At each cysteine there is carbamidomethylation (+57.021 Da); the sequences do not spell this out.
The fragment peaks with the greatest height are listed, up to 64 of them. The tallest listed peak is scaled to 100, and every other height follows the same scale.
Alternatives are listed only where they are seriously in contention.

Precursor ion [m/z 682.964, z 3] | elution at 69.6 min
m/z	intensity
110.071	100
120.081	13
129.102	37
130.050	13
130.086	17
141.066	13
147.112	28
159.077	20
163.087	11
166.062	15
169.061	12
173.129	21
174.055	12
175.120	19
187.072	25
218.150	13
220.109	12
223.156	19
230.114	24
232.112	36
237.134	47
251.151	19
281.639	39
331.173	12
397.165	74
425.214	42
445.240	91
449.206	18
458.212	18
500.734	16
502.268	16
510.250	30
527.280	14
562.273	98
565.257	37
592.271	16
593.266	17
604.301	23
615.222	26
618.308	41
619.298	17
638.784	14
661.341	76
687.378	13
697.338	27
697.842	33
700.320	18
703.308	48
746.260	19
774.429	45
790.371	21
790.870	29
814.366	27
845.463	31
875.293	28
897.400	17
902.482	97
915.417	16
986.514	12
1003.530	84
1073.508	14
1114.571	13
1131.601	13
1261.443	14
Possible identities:
1. NHTDM[+15.9949]MEVDGDVEIPSNK	80%
2. NHTDMM[+15.9949]EVDGDVEIPSNK	10%
Positional isomers that this scan does not fully resolve.
Protein match: F-box-like/WD repeat-containing protein TBL1XR1 (Tbl1xr1, Q8BHJ5)
What each peak is under the best match: 110.071 -> immonium H, 129.102 -> y1-H2O, 130.086 -> y1-NH3, 147.112 -> y1, 445.240 -> y4, 615.222 -> b5, 746.260 -> b6, 875.293 -> b7, 1073.508 -> y10, 1261.443 -> b11

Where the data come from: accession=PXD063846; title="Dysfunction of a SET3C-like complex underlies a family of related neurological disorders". The sample under study is from Mus musculus. Sample details: strain: Flp-In T-REx 293; material: cells; genotype: TBLR1 knockout; treatment: bait: wild-type TBLR1-mCherry. The proteins were cleaved with trypsin. MS/MS fragmentation: HCD.